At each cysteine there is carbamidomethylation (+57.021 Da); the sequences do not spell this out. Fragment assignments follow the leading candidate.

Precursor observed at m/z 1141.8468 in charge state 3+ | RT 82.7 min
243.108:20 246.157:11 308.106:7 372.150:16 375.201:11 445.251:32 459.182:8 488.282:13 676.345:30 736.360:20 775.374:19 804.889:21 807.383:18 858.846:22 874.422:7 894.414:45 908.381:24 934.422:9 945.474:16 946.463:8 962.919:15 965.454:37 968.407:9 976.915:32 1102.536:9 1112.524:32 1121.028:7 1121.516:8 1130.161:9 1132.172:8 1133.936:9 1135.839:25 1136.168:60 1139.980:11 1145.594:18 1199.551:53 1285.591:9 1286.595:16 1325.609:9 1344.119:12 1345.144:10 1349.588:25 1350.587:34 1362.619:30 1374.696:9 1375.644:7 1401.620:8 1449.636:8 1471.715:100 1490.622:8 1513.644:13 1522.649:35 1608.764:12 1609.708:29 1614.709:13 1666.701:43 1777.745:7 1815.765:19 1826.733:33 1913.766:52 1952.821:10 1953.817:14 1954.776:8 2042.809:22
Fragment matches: y4 445.251; y8 775.374; y10 945.474; y12 1145.594; y16 1471.715; y16²⁺ 736.360; y17 1608.764; y17²⁺ 804.889; y27²⁺ 1344.119; b2 308.106; b16 1815.765; b17 1952.821; b17²⁺ 976.915; b21²⁺ 1139.980; y26-H2O²⁺ 1286.595; y29-H2O²⁺ 1449.636; b17-NH3²⁺ 968.407; prec-H2O³⁺ 1135.839; prec-NH3³⁺ 1136.168; b17 13C 1953.817
Match: CFSIDNPGYEPEVVAVHPGGDTVAVGGTDGNVR and a calcium ion in place of two protons (+37.947 Da), position not fixed by the fragments
How sure: tentative
Observed mass: 3422.519 Da

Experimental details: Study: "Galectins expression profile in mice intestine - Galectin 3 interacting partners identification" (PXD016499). The sample was taken from Mus musculus. Conditions of this sample: strain: C57BL/6; material: jejunum enterocytes. Digestion: trypsin. The data were collected using HCD fragmentation.